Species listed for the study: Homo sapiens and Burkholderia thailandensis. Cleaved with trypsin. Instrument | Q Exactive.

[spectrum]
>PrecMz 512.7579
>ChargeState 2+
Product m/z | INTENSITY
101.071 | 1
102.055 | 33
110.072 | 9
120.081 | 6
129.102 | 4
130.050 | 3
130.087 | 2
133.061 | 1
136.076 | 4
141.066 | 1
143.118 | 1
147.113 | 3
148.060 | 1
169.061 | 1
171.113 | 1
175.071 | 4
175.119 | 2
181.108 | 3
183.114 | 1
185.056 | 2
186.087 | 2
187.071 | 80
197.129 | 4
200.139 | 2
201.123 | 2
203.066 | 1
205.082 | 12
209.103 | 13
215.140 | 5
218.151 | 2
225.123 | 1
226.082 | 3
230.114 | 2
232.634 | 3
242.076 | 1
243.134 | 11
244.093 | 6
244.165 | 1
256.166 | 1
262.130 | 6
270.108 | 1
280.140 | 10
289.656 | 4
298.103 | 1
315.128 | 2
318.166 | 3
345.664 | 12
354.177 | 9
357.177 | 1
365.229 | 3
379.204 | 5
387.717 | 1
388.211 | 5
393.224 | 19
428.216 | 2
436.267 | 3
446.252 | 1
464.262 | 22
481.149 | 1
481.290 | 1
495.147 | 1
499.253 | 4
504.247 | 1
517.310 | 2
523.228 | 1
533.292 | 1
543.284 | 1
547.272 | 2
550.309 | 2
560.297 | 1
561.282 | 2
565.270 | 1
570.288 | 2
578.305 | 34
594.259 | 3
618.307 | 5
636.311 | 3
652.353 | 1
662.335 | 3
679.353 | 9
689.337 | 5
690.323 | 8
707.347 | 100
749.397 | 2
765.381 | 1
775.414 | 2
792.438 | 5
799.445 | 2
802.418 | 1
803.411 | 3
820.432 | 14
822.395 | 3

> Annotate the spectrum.
immonium E: 102.055
immonium H: 110.072
a2: 181.108
internal-AN: 186.087
y2-H2O: 187.071
y2: 205.082
b2: 209.103
internal-EI-CO: 215.140
internal-EI-H2O: 225.123
internal-NE-H2O: 226.082
b5^2: 232.634
internal-EI: 243.134
internal-NE: 244.093
internal-AAL: 256.166
b3-H2O: 262.130
b3: 280.140
b6^2: 289.656
internal-ANE: 315.128
y3: 318.166
b7-NH3^2: 345.664
b7^2: 354.177
internal-NEI: 357.177
a4: 365.229
b4: 393.224
internal-LANE: 428.216
a5: 436.267
b5-H2O: 446.252
b5: 464.262
parent-NH3^2: 504.247
a6: 550.309
b6-H2O: 560.297
b6-NH3: 561.282
b6: 578.305
a7: 679.353
b7-H2O: 689.337
b7-NH3: 690.323
b7: 707.347
a8: 792.438
b8-H2O: 802.418
b8-NH3: 803.411
b8: 820.432

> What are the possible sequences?
HAALANEIEG (prob. 99%)

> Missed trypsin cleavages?
Count: 0.

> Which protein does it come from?
Cyclic peptide transporter family protein (C7S16_0594, A0AAW9D1G2, Burkholderia thailandensis), residues 553 to 562.

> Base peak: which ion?
mz=707.347; ion=b7; description=the first 7 residues (HAALANE), charge 1+